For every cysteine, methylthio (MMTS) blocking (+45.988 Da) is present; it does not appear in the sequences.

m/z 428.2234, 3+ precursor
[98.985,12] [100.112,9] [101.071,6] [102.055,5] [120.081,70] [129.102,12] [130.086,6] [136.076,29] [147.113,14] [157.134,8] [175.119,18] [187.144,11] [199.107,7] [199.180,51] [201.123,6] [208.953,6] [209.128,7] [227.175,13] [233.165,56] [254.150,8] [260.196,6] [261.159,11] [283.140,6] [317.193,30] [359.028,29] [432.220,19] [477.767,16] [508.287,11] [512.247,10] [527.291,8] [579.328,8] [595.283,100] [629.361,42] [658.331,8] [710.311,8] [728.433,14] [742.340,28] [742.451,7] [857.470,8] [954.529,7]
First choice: RGDVVMIYSSR
Est. probability: 0.90
Also possible: none in contention
Elemental formula: C54H91N17O17S; Calculated monoisotopic mass: 1281.6500 Da; Protein's organism: Saccharomyces cerevisiae; Neutral mass: 1281.648 Da
Annotated peaks:
  136.076 Y immonium
  175.119 y1
  477.767 y8^2
  512.247 y4
  527.291 b5
  658.331 b6

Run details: The sample was sourced from Saccharomyces cerevisiae. Experimental condition: material: whole cell lysate, affinity pulldown eluate; medium: YPD; time: mid-exponential phase. The enzyme used for digestion was trypsin. Measurements were performed with Q Exactive as the instrument.